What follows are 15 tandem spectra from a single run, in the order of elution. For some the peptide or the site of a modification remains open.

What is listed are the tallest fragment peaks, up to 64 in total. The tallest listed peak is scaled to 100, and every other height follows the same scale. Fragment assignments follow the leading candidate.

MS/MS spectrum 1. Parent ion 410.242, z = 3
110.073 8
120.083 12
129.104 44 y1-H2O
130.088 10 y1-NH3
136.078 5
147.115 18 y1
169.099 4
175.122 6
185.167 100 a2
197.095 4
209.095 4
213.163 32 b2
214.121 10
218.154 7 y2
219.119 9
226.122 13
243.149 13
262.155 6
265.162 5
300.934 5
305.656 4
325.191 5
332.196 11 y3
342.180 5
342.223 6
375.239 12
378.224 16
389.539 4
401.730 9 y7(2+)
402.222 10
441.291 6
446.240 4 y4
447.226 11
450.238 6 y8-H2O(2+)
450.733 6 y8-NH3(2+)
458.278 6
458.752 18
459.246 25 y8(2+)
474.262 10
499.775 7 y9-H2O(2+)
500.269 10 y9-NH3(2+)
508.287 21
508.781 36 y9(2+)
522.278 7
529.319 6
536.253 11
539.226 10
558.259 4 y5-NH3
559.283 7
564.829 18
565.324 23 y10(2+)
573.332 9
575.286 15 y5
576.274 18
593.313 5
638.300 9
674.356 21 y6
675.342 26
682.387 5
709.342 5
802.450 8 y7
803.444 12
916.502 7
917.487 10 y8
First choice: VLVN[+0.9840]KVENNAK (weak) or VLVNKVEN[+0.9840]NAK (very weak) or VLVNKVENNAK at M+1 (very weak)

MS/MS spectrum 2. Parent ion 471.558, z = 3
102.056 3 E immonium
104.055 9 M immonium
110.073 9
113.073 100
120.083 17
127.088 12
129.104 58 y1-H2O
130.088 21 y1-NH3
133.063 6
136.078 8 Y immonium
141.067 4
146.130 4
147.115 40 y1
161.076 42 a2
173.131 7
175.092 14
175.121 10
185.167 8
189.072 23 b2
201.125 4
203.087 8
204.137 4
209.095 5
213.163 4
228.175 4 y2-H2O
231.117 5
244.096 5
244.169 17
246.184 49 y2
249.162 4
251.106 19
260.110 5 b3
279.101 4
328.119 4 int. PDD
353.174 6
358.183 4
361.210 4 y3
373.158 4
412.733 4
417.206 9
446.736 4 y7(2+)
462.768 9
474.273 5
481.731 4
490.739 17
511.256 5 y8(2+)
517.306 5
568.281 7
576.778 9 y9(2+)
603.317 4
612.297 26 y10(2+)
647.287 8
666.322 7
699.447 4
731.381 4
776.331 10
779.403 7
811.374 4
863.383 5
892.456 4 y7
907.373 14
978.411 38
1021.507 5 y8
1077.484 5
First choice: GMAMEYRPDDVK at M+1 (very strong)
Calculated mass: 1410.6272 Da
Order not fixed by the main ion series: G1-M2, Y6-D9

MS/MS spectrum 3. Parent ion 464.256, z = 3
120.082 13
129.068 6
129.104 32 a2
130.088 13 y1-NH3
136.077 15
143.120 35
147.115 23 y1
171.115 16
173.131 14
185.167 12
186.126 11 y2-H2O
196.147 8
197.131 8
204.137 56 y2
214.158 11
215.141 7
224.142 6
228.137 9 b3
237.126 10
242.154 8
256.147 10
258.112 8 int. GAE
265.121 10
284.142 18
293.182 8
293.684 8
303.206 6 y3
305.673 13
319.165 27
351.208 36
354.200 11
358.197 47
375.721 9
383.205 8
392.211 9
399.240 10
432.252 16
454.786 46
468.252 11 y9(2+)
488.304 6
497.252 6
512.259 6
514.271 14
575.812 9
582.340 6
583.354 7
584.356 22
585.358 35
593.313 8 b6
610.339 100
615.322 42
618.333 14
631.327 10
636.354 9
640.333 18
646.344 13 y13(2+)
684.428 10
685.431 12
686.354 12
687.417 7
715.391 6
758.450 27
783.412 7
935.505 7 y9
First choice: VGAEVHD[-18.0106]GDILVGK (weak) or VGAEVHDGD[-18.0106]ILVGK (weak)
The doubt is over which residue is modified.

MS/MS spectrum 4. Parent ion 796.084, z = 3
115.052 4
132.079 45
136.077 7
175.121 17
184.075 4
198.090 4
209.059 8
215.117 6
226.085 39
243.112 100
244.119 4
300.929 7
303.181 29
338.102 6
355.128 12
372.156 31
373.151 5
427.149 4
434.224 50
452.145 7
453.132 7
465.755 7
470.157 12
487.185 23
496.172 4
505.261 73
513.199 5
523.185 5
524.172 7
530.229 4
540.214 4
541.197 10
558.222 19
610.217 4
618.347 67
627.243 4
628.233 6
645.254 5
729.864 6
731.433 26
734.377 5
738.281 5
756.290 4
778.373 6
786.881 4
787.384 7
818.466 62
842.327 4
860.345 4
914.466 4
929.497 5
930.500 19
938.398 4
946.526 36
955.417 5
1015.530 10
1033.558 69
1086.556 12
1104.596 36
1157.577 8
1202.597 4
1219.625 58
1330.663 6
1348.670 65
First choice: none found

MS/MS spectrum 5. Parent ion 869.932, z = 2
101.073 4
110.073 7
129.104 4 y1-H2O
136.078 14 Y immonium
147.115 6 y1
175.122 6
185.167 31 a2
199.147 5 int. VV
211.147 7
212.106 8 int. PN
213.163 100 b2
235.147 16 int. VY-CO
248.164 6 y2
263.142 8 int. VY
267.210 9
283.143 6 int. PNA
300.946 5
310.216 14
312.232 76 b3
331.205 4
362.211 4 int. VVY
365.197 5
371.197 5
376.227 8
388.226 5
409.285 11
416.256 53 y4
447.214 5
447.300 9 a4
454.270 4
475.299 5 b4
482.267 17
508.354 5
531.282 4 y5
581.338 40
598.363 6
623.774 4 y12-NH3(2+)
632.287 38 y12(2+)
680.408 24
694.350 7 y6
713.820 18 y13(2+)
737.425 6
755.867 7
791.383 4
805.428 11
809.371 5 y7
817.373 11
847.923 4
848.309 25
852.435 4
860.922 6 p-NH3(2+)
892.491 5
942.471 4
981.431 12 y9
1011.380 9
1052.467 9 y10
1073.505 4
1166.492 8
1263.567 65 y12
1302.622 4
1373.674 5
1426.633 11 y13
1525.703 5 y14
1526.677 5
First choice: IVVYPNAGDDYDPATK at M+1 (very strong)
Calculated mass: 1736.8257 Da
Protein's organism: Leuconostoc gasicomitatum
Order not fixed by the main ion series: I1-V2, P5-N6, G8-D9, P13-A14

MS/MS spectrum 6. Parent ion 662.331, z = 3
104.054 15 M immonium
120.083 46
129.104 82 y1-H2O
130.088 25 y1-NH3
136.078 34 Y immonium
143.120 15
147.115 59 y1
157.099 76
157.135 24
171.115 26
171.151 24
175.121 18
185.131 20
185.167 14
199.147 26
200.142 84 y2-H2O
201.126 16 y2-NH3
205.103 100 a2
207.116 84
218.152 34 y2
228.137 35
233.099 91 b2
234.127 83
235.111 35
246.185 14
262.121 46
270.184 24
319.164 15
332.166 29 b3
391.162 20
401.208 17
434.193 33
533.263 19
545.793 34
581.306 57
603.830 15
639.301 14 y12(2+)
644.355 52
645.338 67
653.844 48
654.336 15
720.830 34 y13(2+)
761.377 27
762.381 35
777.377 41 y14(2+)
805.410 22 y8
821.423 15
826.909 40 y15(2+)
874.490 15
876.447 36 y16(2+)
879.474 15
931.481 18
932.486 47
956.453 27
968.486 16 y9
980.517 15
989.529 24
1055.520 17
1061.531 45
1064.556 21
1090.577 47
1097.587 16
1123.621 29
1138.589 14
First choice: TMVVLYGDHYGISNTDAK at M+1 (very strong)
Calculated mass: 1982.9408 Da
Order not fixed by the main ion series: T1-M2, G7-H9, G11-D16

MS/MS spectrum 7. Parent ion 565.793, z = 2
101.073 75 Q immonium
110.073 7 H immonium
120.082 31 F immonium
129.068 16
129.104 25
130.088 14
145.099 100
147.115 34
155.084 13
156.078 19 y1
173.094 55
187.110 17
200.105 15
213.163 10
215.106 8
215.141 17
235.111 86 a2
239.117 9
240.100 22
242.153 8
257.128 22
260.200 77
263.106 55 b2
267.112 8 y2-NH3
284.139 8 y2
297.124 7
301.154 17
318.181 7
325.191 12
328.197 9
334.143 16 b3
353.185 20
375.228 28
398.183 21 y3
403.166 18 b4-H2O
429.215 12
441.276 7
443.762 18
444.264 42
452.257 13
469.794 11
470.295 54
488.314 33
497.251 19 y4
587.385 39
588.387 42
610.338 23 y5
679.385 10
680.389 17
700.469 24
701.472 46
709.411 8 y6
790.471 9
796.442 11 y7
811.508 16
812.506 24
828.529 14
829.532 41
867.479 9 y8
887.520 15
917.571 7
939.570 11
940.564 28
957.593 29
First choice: DFASVIVNQH at M+1 (very strong)
Calculated mass: 1128.5564 Da
Order not fixed by the main ion series: D1-F2

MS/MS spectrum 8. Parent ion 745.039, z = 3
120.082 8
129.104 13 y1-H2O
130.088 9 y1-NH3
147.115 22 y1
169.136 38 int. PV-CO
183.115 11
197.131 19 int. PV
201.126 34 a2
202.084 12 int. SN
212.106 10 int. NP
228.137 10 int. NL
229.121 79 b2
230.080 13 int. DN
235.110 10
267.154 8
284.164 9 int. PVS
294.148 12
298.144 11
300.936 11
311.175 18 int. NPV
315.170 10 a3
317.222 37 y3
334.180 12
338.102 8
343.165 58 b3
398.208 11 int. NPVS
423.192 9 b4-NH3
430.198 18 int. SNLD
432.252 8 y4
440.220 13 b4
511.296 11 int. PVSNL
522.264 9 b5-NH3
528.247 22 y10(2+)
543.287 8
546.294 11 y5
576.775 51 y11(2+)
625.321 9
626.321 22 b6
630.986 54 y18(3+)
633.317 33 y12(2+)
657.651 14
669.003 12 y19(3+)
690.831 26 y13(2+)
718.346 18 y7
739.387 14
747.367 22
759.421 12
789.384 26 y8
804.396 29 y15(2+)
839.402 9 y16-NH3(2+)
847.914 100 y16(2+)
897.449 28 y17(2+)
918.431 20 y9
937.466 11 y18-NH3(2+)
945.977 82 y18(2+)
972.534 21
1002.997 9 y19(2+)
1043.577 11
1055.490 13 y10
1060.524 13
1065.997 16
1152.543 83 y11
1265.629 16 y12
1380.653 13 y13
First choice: LDNPVSNLDLPHEAGN[+0.9840]NDGLK (strong) or LDNPVSNLDLPHEAGNN[+0.9840]DGLK (very weak)
The doubt is over which residue is modified.
Calculated mass: 2232.0659 Da
Order not fixed by the main ion series: L1-D2, N7-L8, G15-N16, G19-L20

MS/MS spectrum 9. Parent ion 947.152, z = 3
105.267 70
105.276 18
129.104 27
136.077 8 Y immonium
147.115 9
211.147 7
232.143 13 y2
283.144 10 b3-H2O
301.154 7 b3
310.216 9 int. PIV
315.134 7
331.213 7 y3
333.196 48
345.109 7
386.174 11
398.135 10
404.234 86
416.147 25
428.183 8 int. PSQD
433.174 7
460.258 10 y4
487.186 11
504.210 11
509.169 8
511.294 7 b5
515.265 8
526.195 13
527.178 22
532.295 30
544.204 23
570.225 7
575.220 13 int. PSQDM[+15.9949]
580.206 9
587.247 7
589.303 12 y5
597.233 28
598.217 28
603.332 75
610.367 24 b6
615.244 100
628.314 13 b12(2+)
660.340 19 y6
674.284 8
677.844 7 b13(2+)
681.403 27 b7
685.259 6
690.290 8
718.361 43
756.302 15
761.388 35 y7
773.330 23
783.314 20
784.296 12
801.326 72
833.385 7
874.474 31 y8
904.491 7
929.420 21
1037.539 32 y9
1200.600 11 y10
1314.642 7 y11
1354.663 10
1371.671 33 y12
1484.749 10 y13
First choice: DGKPIVAPSQDM[+15.9949]VIGNYYLTAEEVGR at M+1 (very strong)
Calculated mass: 2837.3906 Da
Order not fixed by the main ion series: D1-K3, P4-I5, P8-M12, G25-R26

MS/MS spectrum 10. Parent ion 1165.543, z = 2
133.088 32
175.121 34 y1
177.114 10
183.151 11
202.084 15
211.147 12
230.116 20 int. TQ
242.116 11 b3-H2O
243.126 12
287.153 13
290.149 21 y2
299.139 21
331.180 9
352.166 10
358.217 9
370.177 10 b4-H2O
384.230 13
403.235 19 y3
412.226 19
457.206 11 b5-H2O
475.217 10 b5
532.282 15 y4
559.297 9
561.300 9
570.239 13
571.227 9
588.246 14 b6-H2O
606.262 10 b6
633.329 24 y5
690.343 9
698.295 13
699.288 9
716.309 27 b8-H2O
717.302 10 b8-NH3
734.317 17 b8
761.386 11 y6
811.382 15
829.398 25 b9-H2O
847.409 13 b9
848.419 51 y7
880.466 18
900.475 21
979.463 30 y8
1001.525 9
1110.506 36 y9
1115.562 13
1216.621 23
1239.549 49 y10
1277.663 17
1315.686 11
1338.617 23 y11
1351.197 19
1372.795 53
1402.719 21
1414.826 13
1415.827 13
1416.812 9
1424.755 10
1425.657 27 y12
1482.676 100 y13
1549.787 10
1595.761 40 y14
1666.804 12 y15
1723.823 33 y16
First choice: GTTQSMGALGSVEMMSQTEIDR at M+1 (very strong)
Calculated mass: 2328.0396 Da
Order not fixed by the main ion series: G1-S5

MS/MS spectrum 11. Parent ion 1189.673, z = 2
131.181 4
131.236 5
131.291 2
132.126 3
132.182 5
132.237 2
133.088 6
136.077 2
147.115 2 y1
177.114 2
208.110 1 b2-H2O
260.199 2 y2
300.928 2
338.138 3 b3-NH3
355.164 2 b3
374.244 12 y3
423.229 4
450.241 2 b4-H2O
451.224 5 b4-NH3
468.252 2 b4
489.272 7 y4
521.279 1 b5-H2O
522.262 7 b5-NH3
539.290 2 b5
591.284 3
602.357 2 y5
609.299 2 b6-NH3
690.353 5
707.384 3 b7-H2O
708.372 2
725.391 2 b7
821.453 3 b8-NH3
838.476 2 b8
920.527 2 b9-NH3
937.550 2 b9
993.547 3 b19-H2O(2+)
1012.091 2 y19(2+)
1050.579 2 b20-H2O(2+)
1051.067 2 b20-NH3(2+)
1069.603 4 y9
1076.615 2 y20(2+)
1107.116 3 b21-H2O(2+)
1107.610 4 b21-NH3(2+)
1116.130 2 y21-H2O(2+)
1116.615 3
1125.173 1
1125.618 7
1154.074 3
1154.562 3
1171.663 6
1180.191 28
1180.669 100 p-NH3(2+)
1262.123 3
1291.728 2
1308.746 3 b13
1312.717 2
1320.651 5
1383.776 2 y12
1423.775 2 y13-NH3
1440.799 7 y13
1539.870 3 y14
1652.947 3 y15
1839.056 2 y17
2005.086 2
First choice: QPEIASVLVGASRPEQLIDNIK at M+1 (very strong)
Calculated mass: 2376.3013 Da
Order not fixed by the main ion series: Q1-P2, S6-V7, A11-R13, P14-L17

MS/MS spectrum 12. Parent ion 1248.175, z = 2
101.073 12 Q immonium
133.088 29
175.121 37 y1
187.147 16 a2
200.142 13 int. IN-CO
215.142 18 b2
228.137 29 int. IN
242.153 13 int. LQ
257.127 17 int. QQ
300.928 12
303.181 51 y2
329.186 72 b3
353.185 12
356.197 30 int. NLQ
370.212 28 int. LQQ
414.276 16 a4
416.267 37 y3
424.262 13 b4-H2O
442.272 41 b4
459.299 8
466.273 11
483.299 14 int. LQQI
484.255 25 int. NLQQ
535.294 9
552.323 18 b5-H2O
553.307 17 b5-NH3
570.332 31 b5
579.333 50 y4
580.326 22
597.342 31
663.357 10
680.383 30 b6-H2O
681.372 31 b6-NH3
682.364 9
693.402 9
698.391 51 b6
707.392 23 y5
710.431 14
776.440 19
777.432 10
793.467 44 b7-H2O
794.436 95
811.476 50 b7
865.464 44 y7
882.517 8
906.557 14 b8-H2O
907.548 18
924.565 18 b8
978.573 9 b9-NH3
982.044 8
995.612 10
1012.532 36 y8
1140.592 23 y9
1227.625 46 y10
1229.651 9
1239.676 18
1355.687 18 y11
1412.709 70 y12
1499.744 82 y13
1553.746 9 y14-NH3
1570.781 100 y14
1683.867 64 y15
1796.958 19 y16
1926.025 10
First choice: TINLQQIIASGQSQFASQYIQR at M+1 (very strong)
Calculated mass: 2493.2976 Da
Order not fixed by the main ion series: T1-I2, A16-S17

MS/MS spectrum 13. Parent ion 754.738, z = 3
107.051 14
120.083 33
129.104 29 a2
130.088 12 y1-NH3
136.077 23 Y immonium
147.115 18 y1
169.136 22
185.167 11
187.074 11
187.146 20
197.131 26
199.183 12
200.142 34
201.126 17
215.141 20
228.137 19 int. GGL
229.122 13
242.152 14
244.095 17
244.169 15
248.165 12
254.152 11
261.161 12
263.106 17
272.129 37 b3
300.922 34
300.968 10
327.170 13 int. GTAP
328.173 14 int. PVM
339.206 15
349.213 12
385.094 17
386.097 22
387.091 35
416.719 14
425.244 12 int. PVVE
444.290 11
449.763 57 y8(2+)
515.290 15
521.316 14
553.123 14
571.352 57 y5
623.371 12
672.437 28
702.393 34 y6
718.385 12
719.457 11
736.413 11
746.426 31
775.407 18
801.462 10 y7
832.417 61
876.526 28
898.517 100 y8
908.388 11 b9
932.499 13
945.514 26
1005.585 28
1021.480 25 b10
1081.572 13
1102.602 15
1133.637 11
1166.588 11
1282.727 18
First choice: VGDMIDYGGLLGTAPVMPVVEK at M+1 (strong)
Calculated mass: 2260.1483 Da
Protein's organism: Leuconostoc gasicomitatum
Order not fixed by the main ion series: V1-D3, M4-G9, L11-A14, P18-E21

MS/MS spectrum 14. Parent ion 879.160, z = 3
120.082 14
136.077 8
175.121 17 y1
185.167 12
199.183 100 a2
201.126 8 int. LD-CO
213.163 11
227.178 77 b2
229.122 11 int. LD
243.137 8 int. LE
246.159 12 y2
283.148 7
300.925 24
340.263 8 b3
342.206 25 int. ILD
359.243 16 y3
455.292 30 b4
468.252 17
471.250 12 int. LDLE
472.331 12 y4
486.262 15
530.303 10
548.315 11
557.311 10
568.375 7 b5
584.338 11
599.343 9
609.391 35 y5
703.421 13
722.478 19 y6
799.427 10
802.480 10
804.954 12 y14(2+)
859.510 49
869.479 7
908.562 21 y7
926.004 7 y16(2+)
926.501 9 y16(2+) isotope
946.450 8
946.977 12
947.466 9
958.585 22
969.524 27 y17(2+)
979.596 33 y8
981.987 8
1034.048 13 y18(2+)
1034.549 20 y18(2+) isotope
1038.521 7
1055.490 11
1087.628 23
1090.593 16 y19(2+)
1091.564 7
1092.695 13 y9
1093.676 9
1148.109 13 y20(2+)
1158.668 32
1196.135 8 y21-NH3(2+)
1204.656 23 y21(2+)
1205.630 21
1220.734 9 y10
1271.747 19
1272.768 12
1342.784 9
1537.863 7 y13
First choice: IILDLESNQAN[+0.9840]TTQIAWIHLLAR at M+1 (strong)
Calculated mass: 2633.4177 Da
Protein's organism: Leuconostoc gasicomitatum
Order not fixed by the main ion series: N8-Q9, N11-T13

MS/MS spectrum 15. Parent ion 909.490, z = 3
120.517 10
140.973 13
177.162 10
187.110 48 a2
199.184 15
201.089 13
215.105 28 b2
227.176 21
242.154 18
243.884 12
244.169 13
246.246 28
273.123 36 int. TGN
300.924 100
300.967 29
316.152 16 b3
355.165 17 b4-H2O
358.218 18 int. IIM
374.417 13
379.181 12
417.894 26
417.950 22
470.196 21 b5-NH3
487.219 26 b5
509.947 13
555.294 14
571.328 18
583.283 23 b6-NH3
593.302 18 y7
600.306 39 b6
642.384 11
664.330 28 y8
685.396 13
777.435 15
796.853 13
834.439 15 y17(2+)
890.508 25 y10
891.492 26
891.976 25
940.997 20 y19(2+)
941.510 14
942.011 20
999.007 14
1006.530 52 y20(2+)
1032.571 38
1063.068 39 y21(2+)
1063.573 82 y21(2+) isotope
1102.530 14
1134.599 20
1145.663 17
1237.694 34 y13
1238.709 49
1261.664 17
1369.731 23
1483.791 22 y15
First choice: DVTGNIIMVNLADMPHLLIAGSTGSGK at M+2 (strong)
Calculated mass: 2723.3986 Da
Order not fixed by the main ion series: D1-V2, G4-N5, V9-N10, L11-A12, D13-M14, P15-L17, G21-K27

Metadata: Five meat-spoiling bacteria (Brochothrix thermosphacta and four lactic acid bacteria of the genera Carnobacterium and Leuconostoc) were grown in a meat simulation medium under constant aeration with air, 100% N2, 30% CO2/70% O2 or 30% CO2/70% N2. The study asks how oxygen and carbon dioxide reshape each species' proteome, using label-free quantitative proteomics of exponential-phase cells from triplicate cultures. Recorded for this sample: material: bacterial cells; medium: meat simulation medium; time: exponential growth phase. Enzyme: trypsin. Instrument: Q Exactive HF-X (fragmentation by HCD).